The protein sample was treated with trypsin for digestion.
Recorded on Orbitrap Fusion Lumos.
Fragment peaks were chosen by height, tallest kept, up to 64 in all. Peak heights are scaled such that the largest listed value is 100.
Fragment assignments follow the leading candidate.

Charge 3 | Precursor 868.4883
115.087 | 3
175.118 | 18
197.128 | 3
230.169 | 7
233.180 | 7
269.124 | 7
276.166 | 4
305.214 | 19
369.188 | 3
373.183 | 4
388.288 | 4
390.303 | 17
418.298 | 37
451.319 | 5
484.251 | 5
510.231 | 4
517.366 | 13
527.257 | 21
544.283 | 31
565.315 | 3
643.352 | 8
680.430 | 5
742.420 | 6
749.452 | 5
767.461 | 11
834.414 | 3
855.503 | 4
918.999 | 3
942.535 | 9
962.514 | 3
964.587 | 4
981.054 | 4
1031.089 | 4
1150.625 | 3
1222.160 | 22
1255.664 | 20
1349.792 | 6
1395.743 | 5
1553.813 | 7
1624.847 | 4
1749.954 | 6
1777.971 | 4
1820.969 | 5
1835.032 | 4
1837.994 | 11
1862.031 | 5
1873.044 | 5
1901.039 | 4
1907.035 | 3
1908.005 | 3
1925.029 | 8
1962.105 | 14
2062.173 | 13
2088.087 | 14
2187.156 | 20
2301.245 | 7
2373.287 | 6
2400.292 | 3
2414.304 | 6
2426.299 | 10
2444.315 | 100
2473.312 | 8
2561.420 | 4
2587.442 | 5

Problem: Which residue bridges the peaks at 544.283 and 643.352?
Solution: The interval measures 99.069 and matches valine (V), residue mass 99.068.

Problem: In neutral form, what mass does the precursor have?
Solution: The neutral mass is 2602.443 Da, from (m/z − 1.00728) × 3.

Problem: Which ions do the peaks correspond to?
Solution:
b1 418.298
y5 544.283
y5-NH3 527.257
y12 1255.664
intact tag 305.214
y1 175.118
a1 390.303
b2 517.366
b4 767.461
y9 942.535
y6 643.352
int(PGN) 269.124
y7 742.420
b4-H2O 749.452
b3 680.430
b15 1862.031
y3-NH3 373.183
b16++ 981.054
y2 276.166
y8 855.503
y18++ 918.999
y19++ 962.514

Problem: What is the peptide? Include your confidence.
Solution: (+304.21)-IVYSPVAGTRPSESIVVPGNTR, confident

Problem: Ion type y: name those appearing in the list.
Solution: y1, y2, y5, y6, y7, y8, y9, y12, y18 and y19.

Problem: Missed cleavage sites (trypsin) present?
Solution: Missed cleavages: none.

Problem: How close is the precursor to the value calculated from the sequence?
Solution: Computed m/z 868.4874, giving +1.0 ppm error.